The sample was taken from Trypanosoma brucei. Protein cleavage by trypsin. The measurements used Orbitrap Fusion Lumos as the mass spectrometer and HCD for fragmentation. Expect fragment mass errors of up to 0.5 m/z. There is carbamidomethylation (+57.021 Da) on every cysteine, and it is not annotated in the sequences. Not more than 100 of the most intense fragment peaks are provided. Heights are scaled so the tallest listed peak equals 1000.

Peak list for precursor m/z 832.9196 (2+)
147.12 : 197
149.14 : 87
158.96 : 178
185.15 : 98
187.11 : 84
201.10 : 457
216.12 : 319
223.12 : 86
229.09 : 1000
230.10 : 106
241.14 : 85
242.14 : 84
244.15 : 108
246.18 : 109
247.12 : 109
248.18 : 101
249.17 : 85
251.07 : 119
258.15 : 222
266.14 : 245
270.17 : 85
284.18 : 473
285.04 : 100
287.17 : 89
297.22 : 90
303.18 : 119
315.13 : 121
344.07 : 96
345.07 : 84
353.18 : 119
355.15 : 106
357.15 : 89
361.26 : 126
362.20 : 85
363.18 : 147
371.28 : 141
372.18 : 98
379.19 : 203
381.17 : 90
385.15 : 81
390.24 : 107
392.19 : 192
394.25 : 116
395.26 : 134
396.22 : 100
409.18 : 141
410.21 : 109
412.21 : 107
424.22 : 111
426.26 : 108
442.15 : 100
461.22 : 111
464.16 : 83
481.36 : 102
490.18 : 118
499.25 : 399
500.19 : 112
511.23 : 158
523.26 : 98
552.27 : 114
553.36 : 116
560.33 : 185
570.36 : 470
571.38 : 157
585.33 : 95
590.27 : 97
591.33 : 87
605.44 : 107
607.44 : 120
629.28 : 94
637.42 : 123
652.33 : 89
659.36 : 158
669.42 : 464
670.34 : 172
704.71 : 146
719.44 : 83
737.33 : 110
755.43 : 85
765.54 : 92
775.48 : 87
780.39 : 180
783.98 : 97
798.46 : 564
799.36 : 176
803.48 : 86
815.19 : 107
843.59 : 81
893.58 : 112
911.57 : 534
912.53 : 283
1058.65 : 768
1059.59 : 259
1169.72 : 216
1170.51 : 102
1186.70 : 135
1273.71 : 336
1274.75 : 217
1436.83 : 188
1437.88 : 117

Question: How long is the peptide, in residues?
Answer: 14 amino acid residues.

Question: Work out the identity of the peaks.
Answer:
229.09,b2+
1058.65,y9+
798.46,y7+
911.57,y8+
284.18,y2+
570.36,y5+
669.42,y6+
201.10,a2+
499.25,y4+
1273.71,y11+
912.53,y8+ isotope
1059.59,y9+ isotope
1274.75,y11+ isotope
147.12,y1+
392.19,b3+
1436.83,y12+
799.36,y7+ isotope
670.34,y6+ isotope
571.38,y5+ isotope
1186.70,y10+
395.26,y3-NH3+
637.42,y11++
607.44,b5+
1437.88,y12+ isotope
394.25,y3-H2O+
553.36,y5-NH3+
500.19,y4+ isotope
461.22,b4-H2O+
737.33,b6-NH3+
412.21,y3+
590.27,b5-NH3+

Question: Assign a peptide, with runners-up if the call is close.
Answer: VEYSQFLEVASQHK
Estimated probability: 99%
Alternative assignments: none close

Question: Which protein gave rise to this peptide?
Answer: 73 kDa paraflagellar rod protein (PFRC, Q26789), residues 359 to 372.

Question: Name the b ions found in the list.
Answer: b2, b3 and b5.

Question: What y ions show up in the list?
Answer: y1, y2, y3, y4, y5, y6, y7, y8, y9, y10, y11 and y12.